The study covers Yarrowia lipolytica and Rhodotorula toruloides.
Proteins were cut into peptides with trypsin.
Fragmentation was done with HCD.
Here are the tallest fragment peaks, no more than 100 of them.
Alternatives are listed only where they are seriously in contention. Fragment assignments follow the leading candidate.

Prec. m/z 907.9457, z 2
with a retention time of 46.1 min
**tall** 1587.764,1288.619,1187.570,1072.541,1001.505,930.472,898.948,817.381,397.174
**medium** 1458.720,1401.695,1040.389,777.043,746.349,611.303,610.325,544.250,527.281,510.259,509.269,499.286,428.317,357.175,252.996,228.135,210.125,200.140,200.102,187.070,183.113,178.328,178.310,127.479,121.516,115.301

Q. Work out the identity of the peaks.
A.
- y6+, 746.349
- y7+ +A, 817.381
- y8+ +I, 930.472
- y9+ +A, 1001.505
- y10+ +A, 1072.541
- y11+ +D, 1187.570
- y12+ +T, 1288.619
- y13+ +L, 1401.695
- y14+ +G, 1458.720
- y15+ +E, 1587.764
- b2+ +QV, 228.135
- b3+ +E, 357.175
- b5+ +GL, 527.281
- b2-H2O+, 210.125
- b4-NH3+, 397.174
- b5-H2O+, 509.269
- b5-NH3+, 510.259
- b6-H2O+, 610.325
- b6-NH3+, 611.303
- a2+, 200.140
- a5+, 499.286
- p-H2O++, 898.948
- internal EG, 187.070
- internal AQ, 200.102

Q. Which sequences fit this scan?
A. QVEGLTDAAIAQDEAQR
Est. probability: 0.99

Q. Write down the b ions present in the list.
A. b2, b3 and b5.

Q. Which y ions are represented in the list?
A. y6, y7, y8, y9, y10, y11, y12, y13, y14 and y15.

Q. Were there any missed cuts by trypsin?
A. No missed sites.

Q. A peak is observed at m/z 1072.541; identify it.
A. You are looking at y10+ at m/z 1072.541, which corresponds to the last 10 residues (AAIAQDEAQR), charge 1+.